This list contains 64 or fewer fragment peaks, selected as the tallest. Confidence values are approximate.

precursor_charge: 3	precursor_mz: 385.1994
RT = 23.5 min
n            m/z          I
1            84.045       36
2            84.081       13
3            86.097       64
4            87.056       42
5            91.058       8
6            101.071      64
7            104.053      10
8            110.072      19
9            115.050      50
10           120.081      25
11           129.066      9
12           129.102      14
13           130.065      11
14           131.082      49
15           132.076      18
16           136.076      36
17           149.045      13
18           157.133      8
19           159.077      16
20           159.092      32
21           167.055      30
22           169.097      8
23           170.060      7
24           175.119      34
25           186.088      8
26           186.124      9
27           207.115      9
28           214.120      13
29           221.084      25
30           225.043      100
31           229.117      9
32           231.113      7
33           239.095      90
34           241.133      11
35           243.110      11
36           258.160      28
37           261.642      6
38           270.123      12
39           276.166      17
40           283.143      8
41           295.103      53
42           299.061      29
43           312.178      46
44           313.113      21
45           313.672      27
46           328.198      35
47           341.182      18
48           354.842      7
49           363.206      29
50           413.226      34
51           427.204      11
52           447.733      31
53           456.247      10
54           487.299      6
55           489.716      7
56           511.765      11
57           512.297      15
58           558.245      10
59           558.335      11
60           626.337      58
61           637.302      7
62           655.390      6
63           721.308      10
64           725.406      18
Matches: {"GGQWVNVHTR": "almost certain, 99%"}
Mods: none; Molecular formula: C50H76N18O14; Explained intensity: 37%; Source protein: Adenine deaminase (ade, A1B5X6); Residues whose order the peaks leave open: none
Assigned peaks:
101.071 → imm. Q
626.337 → y5
115.050 → b2
87.056 → a2
84.045 → imm. Q-NH3
413.226 → y3
175.119 → y1
159.092 → imm. W
447.733 → y7-NH3++
363.206 → y6++
313.672 → y5++
110.072 → imm. H
725.406 → y6
276.166 → y2
512.297 → y4
511.765 → y8-NH3++
243.110 → b3
456.247 → y7++
207.115 → y3++

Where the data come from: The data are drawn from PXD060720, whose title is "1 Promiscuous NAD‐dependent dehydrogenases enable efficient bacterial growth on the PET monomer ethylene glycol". In terms of species, the sample is from Paracoccus denitrificans SD1. Sample details: material: cells. Digest: trypsin. Which instrument and fragmentation? Orbitrap Exploris 480 and HCD.